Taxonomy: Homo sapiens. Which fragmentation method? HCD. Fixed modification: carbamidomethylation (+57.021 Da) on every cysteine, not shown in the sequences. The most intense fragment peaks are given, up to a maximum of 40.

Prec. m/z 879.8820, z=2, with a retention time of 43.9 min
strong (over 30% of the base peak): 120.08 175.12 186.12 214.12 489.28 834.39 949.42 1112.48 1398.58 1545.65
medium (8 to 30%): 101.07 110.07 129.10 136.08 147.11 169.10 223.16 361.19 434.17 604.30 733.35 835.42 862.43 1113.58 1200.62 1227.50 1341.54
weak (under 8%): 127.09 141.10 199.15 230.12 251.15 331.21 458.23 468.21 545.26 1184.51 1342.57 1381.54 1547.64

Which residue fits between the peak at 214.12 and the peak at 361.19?
Spacing 147.07 -> phenylalanine (F), residue mass 147.07.

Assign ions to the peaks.
175.12 → y1
331.21 → y3
489.28 → y5
604.30 → y6
733.35 → y7
834.39 → y8
949.42 → y9
1112.48 → y10
1227.50 → y11
1398.58 → y13
1545.65 → y14
214.12 → b2
361.19 → b3
1381.54 → y13-NH3
186.12 → a2
434.17 → int FGND
120.08 → imm. F
136.08 → imm. Y

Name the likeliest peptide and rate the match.
NVFGNDYDTEDGTGVR (confidence 99%)

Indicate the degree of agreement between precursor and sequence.
m/z calculated: 879.8819. Resulting error: +0.1 ppm.